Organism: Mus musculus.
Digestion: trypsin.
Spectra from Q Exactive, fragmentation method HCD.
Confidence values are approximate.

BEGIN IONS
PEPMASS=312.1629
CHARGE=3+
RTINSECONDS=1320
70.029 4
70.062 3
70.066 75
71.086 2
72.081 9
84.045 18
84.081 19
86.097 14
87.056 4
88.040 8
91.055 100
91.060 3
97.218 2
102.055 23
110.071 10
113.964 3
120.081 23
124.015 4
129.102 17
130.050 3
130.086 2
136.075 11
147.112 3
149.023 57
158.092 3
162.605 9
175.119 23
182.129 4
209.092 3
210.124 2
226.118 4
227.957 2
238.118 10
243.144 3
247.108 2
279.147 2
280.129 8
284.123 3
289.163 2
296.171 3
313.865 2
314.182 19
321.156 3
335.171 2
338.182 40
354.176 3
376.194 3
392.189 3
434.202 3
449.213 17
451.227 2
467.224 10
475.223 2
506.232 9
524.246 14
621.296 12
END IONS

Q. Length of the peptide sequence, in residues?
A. Number of residues: 8.

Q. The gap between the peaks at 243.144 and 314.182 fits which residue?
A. Gap of 71.038 observed, consistent with residue mass 71.037 for alanine (A).

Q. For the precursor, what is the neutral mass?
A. Taking the proton mass 1.00728 off the m/z and then multiplying by 3 gives 933.467 Da.

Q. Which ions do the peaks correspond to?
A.
ion	m/z
y1	175.119
y2	338.182
y3	467.224
y4	524.246
y5	621.296
b2	243.144
b3	314.182
y1-NH3	158.092
y2-NH3	321.156
y3-H2O	449.213
y4-H2O	506.232
b2-NH3	226.118
b3-H2O	296.171
b5-NH3	451.227
a1	87.056
int PGE	284.123
P immonium	70.066
E-H2O immonium	84.045
K-NH3 immonium	84.081
E immonium	102.055
Y immonium	136.075

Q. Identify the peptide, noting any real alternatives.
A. NKAPGEYR [99%]

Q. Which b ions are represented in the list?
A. b2 and b3.

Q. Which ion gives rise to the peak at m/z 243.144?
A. The ion observed at m/z 243.144 is b2. It represents the first 2 residues (NK), charge 1+.